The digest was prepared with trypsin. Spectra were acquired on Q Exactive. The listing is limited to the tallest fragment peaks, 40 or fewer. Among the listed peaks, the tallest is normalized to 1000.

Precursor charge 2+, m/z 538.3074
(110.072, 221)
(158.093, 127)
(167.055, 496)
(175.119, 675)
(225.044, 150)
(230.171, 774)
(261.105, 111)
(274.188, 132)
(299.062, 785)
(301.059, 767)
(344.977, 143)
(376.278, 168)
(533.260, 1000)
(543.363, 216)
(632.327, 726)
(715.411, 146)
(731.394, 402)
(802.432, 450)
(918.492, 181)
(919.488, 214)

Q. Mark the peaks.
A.
| m/z | ion |
|---|---|
| 533.260 | b(3) |
| 230.171 | cleaved tag |
| 632.327 | b(4) |
| 175.119 | y(1) |
| 802.432 | b(6) |
| 731.394 | b(5) |
| 543.363 | y(5) |
| 715.411 | y(7) |
| 274.188 | y(2) |
| 158.093 | y(1)-NH3 |

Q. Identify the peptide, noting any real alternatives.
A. [+229.1629]-MGDVVAVR
ID confidence: 0.99

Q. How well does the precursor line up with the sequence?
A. The error is -5.2 ppm, given a calculated m/z of 538.3102.

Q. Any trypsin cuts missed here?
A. None present.

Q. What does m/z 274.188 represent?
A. That peak, m/z 274.188, is y(2): the last 2 residues (VR), charge 1+.

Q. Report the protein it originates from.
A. Fatty acid binding protein 11a (fabp4a, Q66I80), residues 121 to 128.